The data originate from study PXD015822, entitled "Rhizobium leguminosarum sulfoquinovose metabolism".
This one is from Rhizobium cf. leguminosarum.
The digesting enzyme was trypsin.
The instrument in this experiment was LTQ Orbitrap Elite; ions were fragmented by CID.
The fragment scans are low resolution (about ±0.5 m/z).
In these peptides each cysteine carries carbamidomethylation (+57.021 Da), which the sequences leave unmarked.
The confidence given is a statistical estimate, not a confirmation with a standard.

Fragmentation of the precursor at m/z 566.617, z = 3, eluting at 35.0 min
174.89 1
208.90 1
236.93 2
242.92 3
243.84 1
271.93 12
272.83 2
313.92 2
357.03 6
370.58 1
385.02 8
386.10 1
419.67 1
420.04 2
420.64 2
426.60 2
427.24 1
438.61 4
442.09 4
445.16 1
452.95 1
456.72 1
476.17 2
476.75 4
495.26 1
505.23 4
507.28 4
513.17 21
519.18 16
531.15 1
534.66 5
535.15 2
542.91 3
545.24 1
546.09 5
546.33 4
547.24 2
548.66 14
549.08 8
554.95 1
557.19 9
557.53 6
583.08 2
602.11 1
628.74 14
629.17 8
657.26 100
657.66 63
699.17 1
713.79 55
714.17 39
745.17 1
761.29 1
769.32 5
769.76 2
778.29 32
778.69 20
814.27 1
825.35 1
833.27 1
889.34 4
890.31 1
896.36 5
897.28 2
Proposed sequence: AAEIGCSGIVLSNHGGR [99%]
Bonds covered: 7 of 16
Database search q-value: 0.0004
Neutral mass: 1696.829 Da
Fragment ions: {"271.93": "b3", "385.02": "b4", "386.10": "b4 iso1", "442.09": "b5", "476.75": "y9++", "505.23": "y10++", "548.66": "y11++", "628.74": "y12++", "657.26": "y13++", "713.79": "y14++", "778.29": "y15++"}